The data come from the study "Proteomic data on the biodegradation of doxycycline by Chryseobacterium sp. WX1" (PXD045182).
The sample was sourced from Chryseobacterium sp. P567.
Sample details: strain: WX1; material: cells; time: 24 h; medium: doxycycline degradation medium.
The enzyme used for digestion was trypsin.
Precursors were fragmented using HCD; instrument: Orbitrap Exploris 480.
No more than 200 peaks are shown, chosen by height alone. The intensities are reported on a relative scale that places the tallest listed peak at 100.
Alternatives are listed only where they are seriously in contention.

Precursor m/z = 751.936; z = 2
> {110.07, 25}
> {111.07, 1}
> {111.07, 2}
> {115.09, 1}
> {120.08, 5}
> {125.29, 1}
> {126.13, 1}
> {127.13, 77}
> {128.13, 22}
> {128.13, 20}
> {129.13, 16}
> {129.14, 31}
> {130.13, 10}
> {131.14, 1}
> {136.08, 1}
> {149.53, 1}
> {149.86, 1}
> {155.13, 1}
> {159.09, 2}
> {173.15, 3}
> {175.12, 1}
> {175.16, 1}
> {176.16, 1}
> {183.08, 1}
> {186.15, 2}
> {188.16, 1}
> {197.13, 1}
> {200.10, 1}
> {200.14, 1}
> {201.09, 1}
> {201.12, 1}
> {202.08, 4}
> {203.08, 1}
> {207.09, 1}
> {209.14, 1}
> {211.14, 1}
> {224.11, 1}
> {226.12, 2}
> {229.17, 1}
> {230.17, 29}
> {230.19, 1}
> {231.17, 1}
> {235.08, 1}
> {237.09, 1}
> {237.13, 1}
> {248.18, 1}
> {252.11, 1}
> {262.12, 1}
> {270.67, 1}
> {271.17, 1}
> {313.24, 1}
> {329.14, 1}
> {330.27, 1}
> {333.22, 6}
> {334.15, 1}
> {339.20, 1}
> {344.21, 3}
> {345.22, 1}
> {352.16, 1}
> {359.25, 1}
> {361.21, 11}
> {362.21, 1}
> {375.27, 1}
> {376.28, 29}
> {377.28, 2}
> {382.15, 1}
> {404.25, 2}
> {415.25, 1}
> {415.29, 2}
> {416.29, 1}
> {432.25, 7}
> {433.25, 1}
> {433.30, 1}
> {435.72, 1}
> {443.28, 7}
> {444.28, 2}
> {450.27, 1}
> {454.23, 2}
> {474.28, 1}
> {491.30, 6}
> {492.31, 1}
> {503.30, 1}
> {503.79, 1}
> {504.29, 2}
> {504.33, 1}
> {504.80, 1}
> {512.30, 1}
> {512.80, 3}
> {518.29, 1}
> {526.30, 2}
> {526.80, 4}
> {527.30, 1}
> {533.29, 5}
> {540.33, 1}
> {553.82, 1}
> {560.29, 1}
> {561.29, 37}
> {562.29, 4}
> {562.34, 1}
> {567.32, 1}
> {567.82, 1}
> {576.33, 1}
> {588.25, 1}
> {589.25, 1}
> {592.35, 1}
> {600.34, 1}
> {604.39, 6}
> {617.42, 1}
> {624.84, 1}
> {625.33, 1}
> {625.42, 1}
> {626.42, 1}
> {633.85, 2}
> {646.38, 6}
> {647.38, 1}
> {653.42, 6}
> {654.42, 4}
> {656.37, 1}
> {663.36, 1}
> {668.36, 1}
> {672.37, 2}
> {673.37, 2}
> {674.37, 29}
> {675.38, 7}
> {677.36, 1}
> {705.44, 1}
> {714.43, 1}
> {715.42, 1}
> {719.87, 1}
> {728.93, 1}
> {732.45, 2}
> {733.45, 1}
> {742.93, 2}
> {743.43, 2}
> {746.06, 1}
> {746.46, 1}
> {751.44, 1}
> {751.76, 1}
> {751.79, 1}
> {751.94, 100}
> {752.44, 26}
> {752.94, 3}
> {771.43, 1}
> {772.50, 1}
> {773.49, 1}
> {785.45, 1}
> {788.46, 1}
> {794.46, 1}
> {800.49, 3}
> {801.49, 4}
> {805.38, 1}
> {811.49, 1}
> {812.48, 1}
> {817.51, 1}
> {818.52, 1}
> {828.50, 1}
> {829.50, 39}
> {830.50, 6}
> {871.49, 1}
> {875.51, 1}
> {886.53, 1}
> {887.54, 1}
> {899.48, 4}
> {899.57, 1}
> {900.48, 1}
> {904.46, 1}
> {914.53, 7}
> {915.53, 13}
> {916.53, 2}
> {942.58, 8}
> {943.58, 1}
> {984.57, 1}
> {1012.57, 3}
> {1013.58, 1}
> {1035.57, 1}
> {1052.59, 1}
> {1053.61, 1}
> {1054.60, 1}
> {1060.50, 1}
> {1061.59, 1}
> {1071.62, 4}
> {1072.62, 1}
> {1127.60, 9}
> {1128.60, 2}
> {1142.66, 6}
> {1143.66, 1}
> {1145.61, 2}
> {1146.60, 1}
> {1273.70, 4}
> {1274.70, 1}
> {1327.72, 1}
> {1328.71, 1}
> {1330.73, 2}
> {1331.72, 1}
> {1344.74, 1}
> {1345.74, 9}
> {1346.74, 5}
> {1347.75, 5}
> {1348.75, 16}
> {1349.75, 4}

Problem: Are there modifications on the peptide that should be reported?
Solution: Yes, it carries a TMT 6/10/11-plex tag on the N-terminus and a TMT 6/10/11-plex tag on K9.

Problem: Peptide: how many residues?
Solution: Its length is 9 residues.

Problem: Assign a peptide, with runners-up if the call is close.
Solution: [TMT6plex]-MAELPQLDK[TMT6plex], 0.99

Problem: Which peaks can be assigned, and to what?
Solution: {"751.94": "precursor++", "127.13": "reporter", "829.50": "y5", "561.29": "b3", "129.14": "reporter", "674.37": "b4", "230.17": "intact tag", "376.28": "y1", "752.44": "precursor++ isotope", "128.13": "reporter", "128.13": "reporter", "129.13": "reporter", "361.21": "b1", "130.13": "reporter", "1127.60": "b8", "942.58": "y6", "432.25": "b2", "675.38": "b4 isotope", "830.50": "y5 isotope", "1142.66": "y8", "491.30": "y2", "646.38": "a4", "333.22": "a1", "604.39": "y3", "533.29": "a3", "899.48": "b6", "1071.62": "y7", "562.29": "b3 isotope", "752.94": "precursor++ 2nd isotope", "1012.57": "b7", "732.45": "y4", "1128.60": "b8 isotope", "742.93": "precursor-H2O++", "404.25": "a2", "226.12": "int PQ", "377.28": "y1 isotope", "454.23": "int PQLD", "743.43": "a5", "1143.66": "y8 isotope", "415.25": "y5++", "943.58": "y6 isotope", "231.17": "intact tag isotope", "871.49": "a6", "339.20": "int LPQ", "1053.61": "y7-H2O", "984.57": "a7", "771.43": "b5", "811.49": "y5-H2O", "715.42": "y4-NH3", "1072.62": "y7 isotope", "900.48": "b6 isotope", "131.14": "reporter", "359.25": "y1-NH3", "201.09": "int AE", "656.37": "b4-H2O", "492.31": "y2 isotope", "183.08": "int AE-H2O", "362.21": "b1 isotope", "433.25": "b2 isotope", "126.13": "reporter", "474.28": "y2-NH3", "647.38": "a4 isotope", "1013.58": "b7 isotope", "714.43": "y4-H2O", "1054.60": "y7-NH3", "211.14": "int LP", "733.45": "y4 isotope"}

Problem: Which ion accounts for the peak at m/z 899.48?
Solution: The signal at m/z 899.48 is annotated b6: the first 6 residues (MAELPQ), charge 1+.

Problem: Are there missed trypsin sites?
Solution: No site was missed.